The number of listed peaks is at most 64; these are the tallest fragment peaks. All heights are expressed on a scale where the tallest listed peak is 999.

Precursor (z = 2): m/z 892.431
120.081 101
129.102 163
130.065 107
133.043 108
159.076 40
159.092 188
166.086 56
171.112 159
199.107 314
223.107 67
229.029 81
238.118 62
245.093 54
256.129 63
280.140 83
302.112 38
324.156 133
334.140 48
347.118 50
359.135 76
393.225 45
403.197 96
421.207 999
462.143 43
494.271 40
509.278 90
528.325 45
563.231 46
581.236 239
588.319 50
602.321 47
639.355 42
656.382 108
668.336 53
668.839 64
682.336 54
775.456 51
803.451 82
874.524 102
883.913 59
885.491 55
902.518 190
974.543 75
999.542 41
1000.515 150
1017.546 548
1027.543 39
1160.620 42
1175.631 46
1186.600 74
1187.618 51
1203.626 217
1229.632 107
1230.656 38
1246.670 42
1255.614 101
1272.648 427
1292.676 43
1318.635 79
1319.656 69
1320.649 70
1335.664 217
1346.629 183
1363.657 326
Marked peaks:
120.081,Imm-F
133.043,Imm-C(cam)
159.076,internal-TG
159.092,Imm-W
166.086,y1
171.112,internal-PT-CO
199.107,internal-PT
223.107,y2
238.118,internal-PTG-H2O
256.129,internal-PTG
302.112,internal-DW
324.156,y3
347.118,internal-WC[Carbamidomethyl]
359.135,internal-C[Carbamidomethyl]PT
403.197,y4-H2O
421.207,y4
462.143,internal-DWC[Carbamidomethyl]
509.278,b8++
528.325,b4
563.231,y5-H2O
581.236,y5
602.321,b9++
639.355,b5-NH3
656.382,b5
682.336,b10++
775.456,a6
803.451,b6
874.524,a7
883.913,precursor-NH3++
885.491,b7-NH3
902.518,b7
999.542,b8-H2O
1000.515,b8-NH3
1017.546,b8
1175.631,a9
1186.600,b9-NH3
1203.626,b9
1335.664,a10
1346.629,b10-NH3
1363.657,b10
Match: [Carbamyl]-KRSIQFVDWC[Carbamidomethyl]PTGF
Estimated confidence: 45%

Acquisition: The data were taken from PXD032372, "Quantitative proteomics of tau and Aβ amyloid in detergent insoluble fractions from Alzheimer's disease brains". Source organism: Homo sapiens. Recorded for this sample: material: frontal cortex; clinical group: Alzheimer's disease. The sample was digested using Lys-N. Peptides were fragmented with HCD and the spectra were recorded on Orbitrap Eclipse.